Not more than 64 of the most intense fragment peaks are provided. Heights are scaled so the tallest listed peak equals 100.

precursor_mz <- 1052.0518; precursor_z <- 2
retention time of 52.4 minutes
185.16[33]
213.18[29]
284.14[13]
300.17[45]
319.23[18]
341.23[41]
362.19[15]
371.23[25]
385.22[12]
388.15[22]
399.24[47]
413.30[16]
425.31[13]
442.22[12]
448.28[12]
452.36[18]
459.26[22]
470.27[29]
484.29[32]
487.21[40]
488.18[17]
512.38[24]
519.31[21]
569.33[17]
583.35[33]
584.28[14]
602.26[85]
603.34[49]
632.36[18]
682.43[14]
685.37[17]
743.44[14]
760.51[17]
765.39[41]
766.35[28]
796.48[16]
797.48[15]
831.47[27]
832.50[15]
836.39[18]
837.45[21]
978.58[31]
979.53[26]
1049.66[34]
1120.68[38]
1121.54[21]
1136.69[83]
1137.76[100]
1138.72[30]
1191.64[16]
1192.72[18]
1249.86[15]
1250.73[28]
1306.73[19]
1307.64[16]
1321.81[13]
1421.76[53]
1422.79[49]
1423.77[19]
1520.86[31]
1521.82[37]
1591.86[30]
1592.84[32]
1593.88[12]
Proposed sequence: VLADLAVN(deam)DAAAFAQLAETAK
Confidence: 0.95
PTMs: deamidation on N8 | Elemental formula: C93H151N23O32 | Theoretical neutral mass: 2102.0896 Da | Precursor error: -0.2 ppm | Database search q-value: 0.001 | Observed mass: 2102.089 Da | Residues the ladder does not order: V1-L2, T19-K21
Annotated peaks:
  1421.76 y14
  1422.79 y14 M+1
  399.24 b4
  1120.68 y11
  1049.66 y10
  185.16 a2
  583.35 b6
  1592.84 y16 M+1
  978.58 y9
  1520.86 y15
  1591.86 y16
  213.18 b2
  831.47 y8
  371.23 a4
  512.38 b5
  519.31 y5
  1121.54 y11 M+1
  1306.73 y13
  319.23 y3
  632.36 y6
  760.51 y7
  1191.64 y12
  796.48 y16(2+)
  1307.64 y13 M+1
  797.48 b8
  832.50 y8 M+1
  743.44 y7-NH3
  584.28 b6 M+1
  682.43 b7
  284.14 b3
  448.28 y4

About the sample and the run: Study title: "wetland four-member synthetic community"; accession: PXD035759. Sample conditions: organism: Ruminiclostridium cellulolyticum + Desulfovibrio vulgaris + Methanospirillum hungatei + Methanosaeta concilii; strain: H10 + Hildenborough + JF-1 + GP6; material: cells (quad-culture cell pellet); medium: modified VM medium with 10 g/L cellulose. Protease used: trypsin. Fragmentation by HCD; spectra measured on LTQ Orbitrap Elite. Low-resolution MS/MS; allow 0.5 m/z on fragment masses.